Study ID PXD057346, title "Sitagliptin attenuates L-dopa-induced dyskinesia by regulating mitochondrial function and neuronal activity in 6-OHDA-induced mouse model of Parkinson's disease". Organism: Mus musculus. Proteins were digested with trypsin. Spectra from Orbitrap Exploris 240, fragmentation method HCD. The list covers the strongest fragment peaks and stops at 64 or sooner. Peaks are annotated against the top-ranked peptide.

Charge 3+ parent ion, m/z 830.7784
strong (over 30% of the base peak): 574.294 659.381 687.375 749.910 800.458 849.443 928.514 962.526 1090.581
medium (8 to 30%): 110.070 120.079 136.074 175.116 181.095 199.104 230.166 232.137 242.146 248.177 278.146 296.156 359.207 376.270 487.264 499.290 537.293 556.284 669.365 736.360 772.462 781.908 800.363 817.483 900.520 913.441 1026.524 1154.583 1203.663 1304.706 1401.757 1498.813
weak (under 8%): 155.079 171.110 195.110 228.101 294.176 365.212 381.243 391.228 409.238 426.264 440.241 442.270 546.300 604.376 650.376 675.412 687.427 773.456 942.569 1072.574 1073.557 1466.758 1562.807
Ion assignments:
175.116  y1
232.137  y2
442.270  y4
499.290  y5
800.363  y8
913.441  y9
1026.524  y10
1154.583  y11
1562.807  y15
781.908  y15 2+
359.207  b1
487.264  b2
574.294  b3
687.375  b4
800.458  b5
928.514  b6
736.360  y8-CH4SO
849.443  y9-CH4SO
962.526  y10-CH4SO
1090.581  y11-CH4SO
1203.663  y12-CH4SO
1304.706  y13-CH4SO
1401.757  y14-CH4SO
1498.813  y15-CH4SO
749.910  y15-CH4SO 2+
556.284  b3-H2O
669.365  b4-H2O
546.300  a3
659.381  a4
772.462  a5
900.520  a6
155.079  internal GP
171.110  internal LG
181.095  internal PT-H2O
195.110  internal PP
199.104  internal PT
242.146  internal LQ
278.146  internal PPT-H2O
296.156  internal PPT
409.238  internal PPTL
440.241  internal PTLQ
537.293  internal PPTLQ
650.376  internal PPTLQL
230.166  whole tag
Candidate: [TMT6plex]-EQSLLQPPTLQLLN[Ammonia-loss]GM[Oxidation]GPLGR (confidence 75%)
Neutral mass: 2489.313 Da